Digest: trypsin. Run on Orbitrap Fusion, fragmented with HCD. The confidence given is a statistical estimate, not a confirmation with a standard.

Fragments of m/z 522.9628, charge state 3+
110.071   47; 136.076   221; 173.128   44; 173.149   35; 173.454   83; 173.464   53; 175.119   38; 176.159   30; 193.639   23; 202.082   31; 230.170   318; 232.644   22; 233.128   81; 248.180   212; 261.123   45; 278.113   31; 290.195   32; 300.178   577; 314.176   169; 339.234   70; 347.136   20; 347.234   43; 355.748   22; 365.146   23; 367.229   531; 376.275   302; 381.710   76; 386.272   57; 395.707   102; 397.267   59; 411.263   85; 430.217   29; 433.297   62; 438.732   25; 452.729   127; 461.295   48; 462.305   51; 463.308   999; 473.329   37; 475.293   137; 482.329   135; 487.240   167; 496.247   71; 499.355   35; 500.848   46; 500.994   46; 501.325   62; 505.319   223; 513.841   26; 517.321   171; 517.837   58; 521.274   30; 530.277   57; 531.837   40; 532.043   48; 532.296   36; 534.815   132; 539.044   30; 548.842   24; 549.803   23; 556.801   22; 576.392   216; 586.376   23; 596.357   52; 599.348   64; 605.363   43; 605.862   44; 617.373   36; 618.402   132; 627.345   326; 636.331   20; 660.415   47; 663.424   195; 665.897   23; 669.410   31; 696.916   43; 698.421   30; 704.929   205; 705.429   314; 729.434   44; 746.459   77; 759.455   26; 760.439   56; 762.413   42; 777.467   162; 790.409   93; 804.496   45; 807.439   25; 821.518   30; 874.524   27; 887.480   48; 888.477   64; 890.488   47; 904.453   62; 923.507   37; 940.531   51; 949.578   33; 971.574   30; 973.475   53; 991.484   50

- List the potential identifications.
  (+229.16)-HPYYNSISK(+229.16) (0.99)

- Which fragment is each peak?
  y_1 376.275
y_2 463.308
y_3 576.392
y_4 663.424
y_5 777.467
y_6 940.531
b_1 367.229
b_2++ 232.644
b_3 627.345
b_3++ 314.176
b_4 790.409
b_4++ 395.707
b_5 904.453
b_5++ 452.729
b_6 991.484
b_6++ 496.247
y_5-H2O 759.455
y_5-NH3 760.439
y_6-NH3 923.507
b_6-H2O 973.475
b_6-H2O++ 487.240
a_1 339.234
a_3 599.348
a_4 762.413
int(NS) 202.082
int(PY-CO) 233.128
int(PY) 261.123
int(YN) 278.113
int(YNS-H2O) 347.136
int(YNS) 365.146
imm(H) 110.071
imm(Y) 136.076
whole tag 230.170
Looks chimeric with: (+229.16)-RLPPQQIEK(+229.16), 3+, precursor 523.00. Ions: b_2 499.355, y_2 505.319, y_3 618.402, y_4 746.459, b_5 821.518, y_5 874.524, b_6 949.578, y_6 971.574